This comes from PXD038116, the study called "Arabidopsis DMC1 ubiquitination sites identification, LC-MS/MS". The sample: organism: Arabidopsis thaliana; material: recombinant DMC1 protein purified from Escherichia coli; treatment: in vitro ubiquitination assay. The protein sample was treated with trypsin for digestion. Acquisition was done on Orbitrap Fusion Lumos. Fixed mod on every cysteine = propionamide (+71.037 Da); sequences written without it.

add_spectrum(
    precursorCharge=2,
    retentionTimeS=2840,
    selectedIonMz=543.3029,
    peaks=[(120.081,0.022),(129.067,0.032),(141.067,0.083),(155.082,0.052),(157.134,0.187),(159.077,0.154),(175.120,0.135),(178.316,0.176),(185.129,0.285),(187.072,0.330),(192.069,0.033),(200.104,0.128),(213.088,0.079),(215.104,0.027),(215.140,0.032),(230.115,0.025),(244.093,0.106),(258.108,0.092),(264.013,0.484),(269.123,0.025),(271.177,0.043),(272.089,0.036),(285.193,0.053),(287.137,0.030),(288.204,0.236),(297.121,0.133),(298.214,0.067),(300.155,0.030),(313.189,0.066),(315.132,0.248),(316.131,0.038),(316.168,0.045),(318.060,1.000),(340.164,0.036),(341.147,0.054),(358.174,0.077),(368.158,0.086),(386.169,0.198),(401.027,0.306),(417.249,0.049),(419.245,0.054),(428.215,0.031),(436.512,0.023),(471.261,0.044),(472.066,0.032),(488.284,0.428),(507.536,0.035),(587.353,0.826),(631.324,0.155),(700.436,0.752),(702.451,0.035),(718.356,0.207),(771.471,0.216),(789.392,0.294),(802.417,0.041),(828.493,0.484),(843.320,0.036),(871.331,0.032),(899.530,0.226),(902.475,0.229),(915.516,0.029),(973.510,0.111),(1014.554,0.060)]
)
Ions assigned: {"175.120": "y1 +R", "288.204": "y2 +L", "417.249": "y3 +Q(deam)", "488.284": "y4 +A", "587.353": "y5 +V", "700.436": "y6 +I", "771.471": "y7 +A", "828.493": "y8 +G", "899.530": "y9 +A", "1014.554": "y10 +D", "187.072": "b2 +AD", "258.108": "b3 +A", "315.132": "b4 +G", "386.169": "b5 +A", "271.177": "y2-NH3", "471.261": "y4-NH3", "297.121": "b4-H2O", "368.158": "b5-H2O", "159.077": "a2", "230.115": "a3", "287.137": "a4", "358.174": "a5", "129.067": "AG internal", "157.134": "AI-CO internal", "185.129": "AI internal", "200.104": "AGA internal", "244.093": "DAG internal", "300.155": "VAQ(deam) internal", "313.189": "AGAI internal"}
First choice: ADAGAIVAQ(deam)LR
Certainty: 0.99
Mods: deamidation on Q9 | Formula: C46H80N14O16 | Intensity explained: 59% | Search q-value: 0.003 | Measured neutral mass: 1084.591 Da | Stretches of unproven order: none